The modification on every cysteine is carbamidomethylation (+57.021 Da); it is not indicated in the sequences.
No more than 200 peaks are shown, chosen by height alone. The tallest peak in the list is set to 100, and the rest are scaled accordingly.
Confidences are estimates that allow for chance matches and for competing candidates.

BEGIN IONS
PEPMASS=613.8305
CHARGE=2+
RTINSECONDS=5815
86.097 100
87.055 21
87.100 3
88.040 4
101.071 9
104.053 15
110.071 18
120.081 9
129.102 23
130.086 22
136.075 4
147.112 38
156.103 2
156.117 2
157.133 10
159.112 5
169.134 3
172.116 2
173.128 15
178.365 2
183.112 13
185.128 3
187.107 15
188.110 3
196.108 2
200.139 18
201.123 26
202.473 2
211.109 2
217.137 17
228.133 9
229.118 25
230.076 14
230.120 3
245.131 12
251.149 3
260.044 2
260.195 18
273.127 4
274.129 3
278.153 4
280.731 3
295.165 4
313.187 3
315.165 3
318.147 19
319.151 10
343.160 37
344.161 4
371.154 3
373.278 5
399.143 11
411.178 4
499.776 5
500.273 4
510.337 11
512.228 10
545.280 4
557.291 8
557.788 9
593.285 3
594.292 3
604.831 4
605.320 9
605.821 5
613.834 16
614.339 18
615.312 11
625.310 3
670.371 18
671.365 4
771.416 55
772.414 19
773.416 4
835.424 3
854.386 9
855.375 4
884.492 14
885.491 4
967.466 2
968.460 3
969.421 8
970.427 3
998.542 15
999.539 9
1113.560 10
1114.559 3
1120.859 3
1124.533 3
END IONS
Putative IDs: {"LDNLTCHLLK": "99%"}
Modifications: only the fixed ones | Formula: C53H91N15O16S | Precursor error: -2.0 ppm | Explained intensity: 72% | Bond coverage: 9 of 9 | Protein: Midasin (MDN1, Q9NU22) | Location: 3303-3312 | Organism: Homo sapiens | Measured neutral mass: 1225.646 Da | Residues the ladder does not order: none
Marked peaks:
86.097,imm L/I
87.055,imm N
87.100,imm L/I 13C
88.040,imm D
110.071,imm H
129.102,y1-H2O+
130.086,y1-NH3+
147.112,y1+
200.139,internal NL-CO
201.123,a2+
211.109,b2-H2O+
228.133,internal NL
229.118,b2+
230.076,internal DN
230.120,b2+ 13C
251.149,internal HL
260.195,y2+
315.165,a3+
343.160,b3+
344.161,b3+ 13C
373.278,y3+
399.143,internal TCH
411.178,internal CHL
499.776,y8++
500.273,y8++ 13C
510.337,y4+
512.228,internal LTCH
557.291,b5+
604.831,prec-H2O++
605.320,prec-NH3++
605.821,prec-NH3++ 13C
613.834,prec++
614.339,prec++ 13C
670.371,y5+
771.416,y6+
772.414,y6+ 13C
773.416,y6+ 13C2
854.386,b7+
884.492,y7+
885.491,y7+ 13C
967.466,b8+
998.542,y8+
999.539,y8+ 13C
1113.560,y9+
1114.559,y9+ 13C

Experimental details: The sample material stems from Homo sapiens. The sample: strain: K562; treatment: none (nuclear proteome); extract: nuclear extract, FASP digest; method: label-free, SAX fractionation; fraction: SAX pH 8. Proteolysis: trypsin. Ions fragmented via HCD.